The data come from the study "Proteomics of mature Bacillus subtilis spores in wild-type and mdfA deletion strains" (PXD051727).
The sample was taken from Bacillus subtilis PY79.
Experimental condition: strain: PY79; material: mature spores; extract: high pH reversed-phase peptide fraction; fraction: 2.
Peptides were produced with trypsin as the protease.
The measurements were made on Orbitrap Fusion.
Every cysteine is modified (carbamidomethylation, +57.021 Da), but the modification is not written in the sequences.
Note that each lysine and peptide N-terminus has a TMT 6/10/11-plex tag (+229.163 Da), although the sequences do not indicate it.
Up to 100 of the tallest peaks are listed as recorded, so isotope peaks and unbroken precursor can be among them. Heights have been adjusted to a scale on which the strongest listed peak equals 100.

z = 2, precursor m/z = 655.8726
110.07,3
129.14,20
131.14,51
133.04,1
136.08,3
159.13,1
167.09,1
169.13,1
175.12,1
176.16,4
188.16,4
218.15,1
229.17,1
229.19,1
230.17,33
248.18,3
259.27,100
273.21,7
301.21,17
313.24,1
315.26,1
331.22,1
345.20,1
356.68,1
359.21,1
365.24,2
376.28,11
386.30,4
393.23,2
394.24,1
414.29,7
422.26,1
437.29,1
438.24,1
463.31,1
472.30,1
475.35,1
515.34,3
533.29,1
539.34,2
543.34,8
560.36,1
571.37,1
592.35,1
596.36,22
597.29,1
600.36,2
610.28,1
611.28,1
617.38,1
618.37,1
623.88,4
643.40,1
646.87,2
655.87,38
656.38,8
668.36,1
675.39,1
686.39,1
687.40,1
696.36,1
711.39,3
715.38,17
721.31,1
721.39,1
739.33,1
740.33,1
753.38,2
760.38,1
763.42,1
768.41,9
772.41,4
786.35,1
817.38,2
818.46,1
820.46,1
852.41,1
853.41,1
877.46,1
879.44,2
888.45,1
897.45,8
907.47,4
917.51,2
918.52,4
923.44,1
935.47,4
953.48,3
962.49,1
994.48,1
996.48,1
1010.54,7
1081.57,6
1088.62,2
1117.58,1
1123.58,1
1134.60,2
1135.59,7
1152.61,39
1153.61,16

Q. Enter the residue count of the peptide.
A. Length: 8 residues.

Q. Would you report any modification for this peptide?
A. No, none to report.

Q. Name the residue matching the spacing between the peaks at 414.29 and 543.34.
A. A residue mass of 129.04, that of glutamate (E), matches the observed gap of 129.05.

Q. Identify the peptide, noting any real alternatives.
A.
- AIEGDGYK (near certain)

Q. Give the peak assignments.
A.
ion	m/z
reporter ion	129.14
reporter ion	131.14
Y immonium	136.08
whole tag	230.17
a(1)	273.21
b(1)	301.21
y(1)	376.28
a(2)	386.30
b(2)	414.29
a(3)	515.34
y(2)	539.34
b(3)	543.34
y(3)	596.36
b(4)	600.36
prec-18^2+	646.87
prec^2+	655.87
prec^2+ 13C	656.38
y(4)	711.39
b(5)	715.38
y(5)	768.41
b(6)	772.41
y(6)-18	879.44
y(6)	897.45
a(7)	907.47
b(7)	935.47
y(7)	1010.54

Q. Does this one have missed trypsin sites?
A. There are none.